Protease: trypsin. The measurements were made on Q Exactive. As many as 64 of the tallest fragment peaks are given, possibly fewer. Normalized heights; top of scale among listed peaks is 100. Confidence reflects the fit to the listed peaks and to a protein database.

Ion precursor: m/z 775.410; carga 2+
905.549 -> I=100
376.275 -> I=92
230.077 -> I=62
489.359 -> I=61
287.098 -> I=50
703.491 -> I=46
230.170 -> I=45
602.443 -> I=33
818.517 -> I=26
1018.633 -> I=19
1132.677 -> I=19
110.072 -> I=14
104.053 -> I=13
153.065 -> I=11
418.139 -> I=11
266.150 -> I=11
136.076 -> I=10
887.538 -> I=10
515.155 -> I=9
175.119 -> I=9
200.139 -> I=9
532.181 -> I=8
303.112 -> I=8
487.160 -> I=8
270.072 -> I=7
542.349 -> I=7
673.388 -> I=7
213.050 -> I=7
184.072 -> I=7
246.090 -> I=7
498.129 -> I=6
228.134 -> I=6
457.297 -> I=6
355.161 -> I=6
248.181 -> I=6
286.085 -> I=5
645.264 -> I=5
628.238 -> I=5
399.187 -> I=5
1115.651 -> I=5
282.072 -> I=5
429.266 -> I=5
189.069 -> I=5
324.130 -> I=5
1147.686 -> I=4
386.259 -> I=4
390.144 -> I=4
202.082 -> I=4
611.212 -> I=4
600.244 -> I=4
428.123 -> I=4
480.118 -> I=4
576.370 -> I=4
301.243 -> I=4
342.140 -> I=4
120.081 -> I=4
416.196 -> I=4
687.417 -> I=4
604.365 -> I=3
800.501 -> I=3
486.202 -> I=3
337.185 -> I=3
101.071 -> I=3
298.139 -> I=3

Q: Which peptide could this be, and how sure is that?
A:
  NDGMNISDTLIK(+229.16)	99%

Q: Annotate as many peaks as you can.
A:
104.053 → M immonium
189.069 → internal GM
200.139 → internal NI-CO
202.082 → a2
213.050 → b2-NH3
228.134 → internal NI
230.077 → b2
230.170 → tag ion
246.090 → internal MN
270.072 → b3-NH3
287.098 → b3
303.112 → internal GMN
376.275 → y1
390.144 → a4
416.196 → internal GMNI
418.139 → b4
489.359 → y2
515.155 → b5-NH3
532.181 → b5
602.443 → y3
628.238 → b6-NH3
645.264 → b6
703.491 → y4
800.501 → y5-H2O
818.517 → y5
887.538 → y6-H2O
905.549 → y6
1018.633 → y7
1115.651 → y8-NH3
1132.677 → y8

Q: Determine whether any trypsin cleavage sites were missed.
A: Missed sites: 0.